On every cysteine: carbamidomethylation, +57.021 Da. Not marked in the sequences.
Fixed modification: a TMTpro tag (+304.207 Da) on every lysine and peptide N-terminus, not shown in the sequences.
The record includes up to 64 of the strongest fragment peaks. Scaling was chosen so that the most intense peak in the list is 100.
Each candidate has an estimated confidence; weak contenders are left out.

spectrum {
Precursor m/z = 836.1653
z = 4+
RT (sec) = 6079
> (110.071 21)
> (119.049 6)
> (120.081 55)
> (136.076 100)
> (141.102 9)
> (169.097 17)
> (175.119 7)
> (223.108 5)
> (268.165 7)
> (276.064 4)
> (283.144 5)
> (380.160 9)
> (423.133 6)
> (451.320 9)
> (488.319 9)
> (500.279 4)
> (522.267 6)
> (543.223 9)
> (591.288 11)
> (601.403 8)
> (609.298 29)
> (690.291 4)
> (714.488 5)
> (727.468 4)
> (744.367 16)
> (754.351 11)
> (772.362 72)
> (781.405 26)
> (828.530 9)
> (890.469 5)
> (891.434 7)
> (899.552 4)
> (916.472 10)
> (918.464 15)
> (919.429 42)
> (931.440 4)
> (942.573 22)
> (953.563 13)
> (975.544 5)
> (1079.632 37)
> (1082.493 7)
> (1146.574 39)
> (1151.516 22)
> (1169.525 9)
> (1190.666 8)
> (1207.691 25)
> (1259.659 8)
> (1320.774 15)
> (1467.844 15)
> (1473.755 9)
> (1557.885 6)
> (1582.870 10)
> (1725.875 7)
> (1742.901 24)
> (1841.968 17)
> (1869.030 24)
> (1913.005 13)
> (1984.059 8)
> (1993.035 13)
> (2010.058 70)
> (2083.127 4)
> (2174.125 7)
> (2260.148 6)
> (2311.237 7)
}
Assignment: GCSYFYSYPAVCDFLQHNNLLSILR (confidence 99%)
Modifications: only the fixed ones; Chemical formula: C146[13C]7H226N36[15N]2O42S2; Calculated mass: 3340.6334 Da; Measured neutral mass: 3340.632 Da; Residues the ladder does not order: G1-C2, S22-L24
Peak labels:
ion	m/z
immonium H	110.071
immonium F	120.081
immonium Y	136.076
int PA-CO	141.102
int PA	169.097
y1	175.119
int PAV	268.165
int CD	276.064
int CDF	423.133
y4	488.319
b2	522.267
int PAVCD	543.223
b3-H2O	591.288
y5	601.403
b3	609.298
int PAVCDF	690.291
y6	714.488
a4	744.367
b4-H2O	754.351
b4	772.362
y7	828.530
a5	891.434
b5	919.429
y8	942.573
y9	1079.632
b6	1082.493
b7-H2O	1151.516
b7	1169.525
y10-NH3	1190.666
y10	1207.691
y11	1320.774
y12	1467.844
y13	1582.870
y14-NH3	1725.875
y14	1742.901
y15	1841.968
y16	1913.005
y17-NH3	1993.035
y17	2010.058
y19	2260.148

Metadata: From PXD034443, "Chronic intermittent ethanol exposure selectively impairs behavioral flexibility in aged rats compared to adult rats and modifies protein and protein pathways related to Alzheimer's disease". Material from Rattus norvegicus was analysed. The sample: material: hippocampus; time: aged (70 weeks old at start); tmt mix: ethanol gavage and water gavage rats; fraction: 19. Protease used: trypsin. Instrument of acquisition: Q Exactive HF.